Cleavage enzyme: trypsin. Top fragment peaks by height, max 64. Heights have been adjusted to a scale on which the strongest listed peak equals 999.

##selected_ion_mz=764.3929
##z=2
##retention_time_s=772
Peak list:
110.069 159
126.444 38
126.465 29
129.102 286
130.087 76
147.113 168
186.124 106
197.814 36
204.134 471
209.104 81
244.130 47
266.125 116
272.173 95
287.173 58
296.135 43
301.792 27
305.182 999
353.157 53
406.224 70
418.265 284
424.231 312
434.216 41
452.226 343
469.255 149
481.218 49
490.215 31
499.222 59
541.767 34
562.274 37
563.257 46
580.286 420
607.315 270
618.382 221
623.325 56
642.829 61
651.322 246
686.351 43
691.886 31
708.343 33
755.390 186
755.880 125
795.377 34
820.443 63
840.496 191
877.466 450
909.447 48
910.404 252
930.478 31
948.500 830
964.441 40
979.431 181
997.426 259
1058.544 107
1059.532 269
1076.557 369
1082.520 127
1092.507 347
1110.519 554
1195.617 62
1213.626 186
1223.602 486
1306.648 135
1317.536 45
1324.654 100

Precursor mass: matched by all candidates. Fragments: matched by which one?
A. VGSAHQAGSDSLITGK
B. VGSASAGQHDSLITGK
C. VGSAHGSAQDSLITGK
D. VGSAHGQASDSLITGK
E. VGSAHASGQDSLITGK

Answer: A
b and y ions with a match: 25 for A, 17 for B, 19 for C, 21 for D and 19 for E.

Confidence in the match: 0.99
Identified fragments:
y1	147.113
y2	204.134
y3	305.182
y4	418.265
y6	618.382
y8	820.443
y9	877.466
y10	948.500
y11	1076.557
y12	1213.626
y12^2	607.315
y13^2	642.829
y14^2	686.351
b3	244.130
b5	452.226
b6	580.286
b7	651.322
b8	708.343
b9	795.377
b10	910.404
b11	997.426
b11^2	499.222
b12	1110.519
b13	1223.602
b14	1324.654
y1-NH3	130.087
y2-H2O	186.124
y3-H2O	287.173
y10-H2O	930.478
y11-H2O	1058.544
y11-NH3	1059.532
y12-H2O	1195.617
b5-H2O	434.216
b6-H2O	562.274
b6-NH3	563.257
b11-H2O	979.431
b11-H2O^2	490.215
b12-H2O	1092.507
b14-H2O	1306.648
a2	129.102
a5	424.231
a7	623.325
a12	1082.520
precursor-H2O^2	755.390
precursor-NH3^2	755.880
int. AH	209.104
int. HQ	266.125
int. SAH	296.135
int. GSAH	353.157
immonium H	110.069